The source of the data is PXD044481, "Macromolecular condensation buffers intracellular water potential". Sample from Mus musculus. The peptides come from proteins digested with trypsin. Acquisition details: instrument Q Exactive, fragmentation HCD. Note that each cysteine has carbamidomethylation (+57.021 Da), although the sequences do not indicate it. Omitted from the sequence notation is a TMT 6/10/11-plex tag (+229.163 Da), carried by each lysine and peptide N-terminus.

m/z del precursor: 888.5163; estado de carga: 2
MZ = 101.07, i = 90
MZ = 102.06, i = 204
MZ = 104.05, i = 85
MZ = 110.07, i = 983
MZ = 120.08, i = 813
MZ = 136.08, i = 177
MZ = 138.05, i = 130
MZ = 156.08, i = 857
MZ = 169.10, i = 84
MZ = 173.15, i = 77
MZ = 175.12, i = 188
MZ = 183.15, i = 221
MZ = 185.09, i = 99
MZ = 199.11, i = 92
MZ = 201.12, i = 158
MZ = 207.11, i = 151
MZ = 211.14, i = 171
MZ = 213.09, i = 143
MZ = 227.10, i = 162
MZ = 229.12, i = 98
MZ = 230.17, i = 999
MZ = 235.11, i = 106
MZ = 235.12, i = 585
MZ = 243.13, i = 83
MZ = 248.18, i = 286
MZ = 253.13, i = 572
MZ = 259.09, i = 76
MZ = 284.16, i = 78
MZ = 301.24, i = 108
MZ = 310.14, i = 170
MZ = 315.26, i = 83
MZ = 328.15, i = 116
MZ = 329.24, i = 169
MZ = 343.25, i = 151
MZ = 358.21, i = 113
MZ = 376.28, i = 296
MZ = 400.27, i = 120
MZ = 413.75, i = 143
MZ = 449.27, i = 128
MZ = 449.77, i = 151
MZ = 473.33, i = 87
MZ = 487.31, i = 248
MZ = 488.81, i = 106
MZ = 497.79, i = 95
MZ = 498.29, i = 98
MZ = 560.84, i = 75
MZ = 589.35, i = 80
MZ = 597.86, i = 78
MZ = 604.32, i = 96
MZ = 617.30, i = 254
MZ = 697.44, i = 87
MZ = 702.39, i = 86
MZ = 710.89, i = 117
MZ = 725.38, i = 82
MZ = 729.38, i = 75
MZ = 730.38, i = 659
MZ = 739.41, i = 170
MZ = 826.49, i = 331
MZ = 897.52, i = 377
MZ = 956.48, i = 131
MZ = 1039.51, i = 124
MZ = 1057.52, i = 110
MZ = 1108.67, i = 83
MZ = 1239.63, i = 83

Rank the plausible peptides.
{"VASPLEAPIFVVAPH": 0.99}

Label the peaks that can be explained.
102.06 -> E immonium, 110.07 -> H immonium, 120.08 -> F immonium, 156.08 -> y1, 230.17 -> whole tag, 235.12 -> y2-H2O, 253.13 -> y2, 301.24 -> a1, 329.24 -> b1, 358.21 -> int(PIF), 400.27 -> b2, 487.31 -> b3, 697.44 -> b5, 826.49 -> b6, 897.52 -> b7